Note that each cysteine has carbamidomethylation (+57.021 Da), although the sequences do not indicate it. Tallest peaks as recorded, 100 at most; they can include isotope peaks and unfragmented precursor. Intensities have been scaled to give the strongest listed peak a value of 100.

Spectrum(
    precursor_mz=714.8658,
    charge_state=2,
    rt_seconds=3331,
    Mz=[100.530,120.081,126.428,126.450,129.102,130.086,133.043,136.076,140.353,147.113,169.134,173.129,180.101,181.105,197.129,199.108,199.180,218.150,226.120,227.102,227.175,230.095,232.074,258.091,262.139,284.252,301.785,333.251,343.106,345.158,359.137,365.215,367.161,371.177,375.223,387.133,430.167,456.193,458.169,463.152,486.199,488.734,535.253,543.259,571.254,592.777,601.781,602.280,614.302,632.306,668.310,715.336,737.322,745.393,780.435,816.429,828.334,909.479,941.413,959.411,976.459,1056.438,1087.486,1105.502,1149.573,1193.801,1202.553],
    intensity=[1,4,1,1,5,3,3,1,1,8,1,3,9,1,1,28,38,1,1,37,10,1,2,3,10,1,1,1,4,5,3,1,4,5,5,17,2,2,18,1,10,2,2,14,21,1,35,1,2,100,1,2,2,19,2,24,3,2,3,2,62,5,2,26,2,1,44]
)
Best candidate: IIPECALPCIDK
Confidence: 99%
Other candidates: none close
Chemical formula: C62H105N15O19S2
Bonds covered: 10 of 11
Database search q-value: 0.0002
Protein: CFEM domain-containing protein (SMACR_09142, A0A8S8ZU62)
Residues: 22-33
Precursor neutral mass: 1427.717 Da
Peptide ends: one end was not made by the enzyme
Residues whose order the peaks leave open: none
Fragment assignments: 129.102 (y1-H2O); 130.086 (y1-NH3); 133.043 (Imm-C(cam)); 147.113 (y1); 199.108 (PE-CO internal); 199.180 (a2); 227.102 (PE internal); 227.175 (b2); 230.095 (PC-CO internal); 232.074 (CA internal); 258.091 (PC internal); 262.139 (y2); 345.158 (CAL internal); 371.177 (LPC internal); 375.223 (y3); 387.133 (PEC internal); 458.169 (PECA internal); 486.199 (PCID internal); 488.734 (y8²⁺); 535.253 (y4); 571.254 (PECAL internal); 592.777 (y10-H2O²⁺); 601.781 (y10²⁺); 602.280 (y10²⁺ isotope); 614.302 (y5-H2O); 632.306 (y5); 668.310 (PECALP internal); 745.393 (y6); 816.429 (y7); 976.459 (y8); 1087.486 (y9-H2O); 1105.502 (y9); 1149.573 (b10-H2O); 1202.553 (y10)

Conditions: The analysed material came from Sordaria macrospora. Experimental condition: strain: R19027 (wild type); genotype: wild type; genome: PRJNA391581; material: mycelium; time: 7 days; medium: BMM liquid medium; method: trypsin digestion, pH 8. Proteins were digested with trypsin.